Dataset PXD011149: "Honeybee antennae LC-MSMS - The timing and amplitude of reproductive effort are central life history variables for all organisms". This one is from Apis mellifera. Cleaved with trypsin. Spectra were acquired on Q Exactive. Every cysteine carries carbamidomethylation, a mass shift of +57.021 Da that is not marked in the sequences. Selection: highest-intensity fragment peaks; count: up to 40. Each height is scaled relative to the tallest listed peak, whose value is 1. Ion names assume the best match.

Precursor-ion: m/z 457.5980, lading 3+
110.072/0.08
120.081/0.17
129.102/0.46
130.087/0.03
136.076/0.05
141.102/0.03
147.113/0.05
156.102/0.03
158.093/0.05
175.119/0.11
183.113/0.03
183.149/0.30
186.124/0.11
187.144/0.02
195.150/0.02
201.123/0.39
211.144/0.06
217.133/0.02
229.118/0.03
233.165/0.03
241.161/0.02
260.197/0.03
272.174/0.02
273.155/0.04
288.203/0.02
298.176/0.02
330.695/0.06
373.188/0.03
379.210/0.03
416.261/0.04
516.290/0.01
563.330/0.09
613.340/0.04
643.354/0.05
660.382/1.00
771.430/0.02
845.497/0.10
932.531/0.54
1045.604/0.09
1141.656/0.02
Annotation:
ion	m/z
y1 +R	175.12
y2 +I	288.20
y3 +Q	416.26
y4 +F	563.33
y5 +P	660.38
y5++	330.70
y7 +GK	845.50
y8 +S	932.53
b2 +DL	229.12
y1-NH3	158.09
y5-NH3	643.35
a2	201.12
a3	298.18
internal-LP-CO	183.15
internal-GK	186.12
internal-LP	211.14
internal-SGK	273.16
internal-PFQ	373.19
F immonium	120.08
Possible sequences: {"DLPISGKPFQIR": "99%"}
Mods: none
Chemical formula: C63H103N17O17
Matched intensity: 74%
Cleavages seen: 8 of 11
Precursor neutral mass: 1369.772 Da
Order not fixed by the main ion series: D1-L2, P3-I4, G6-K7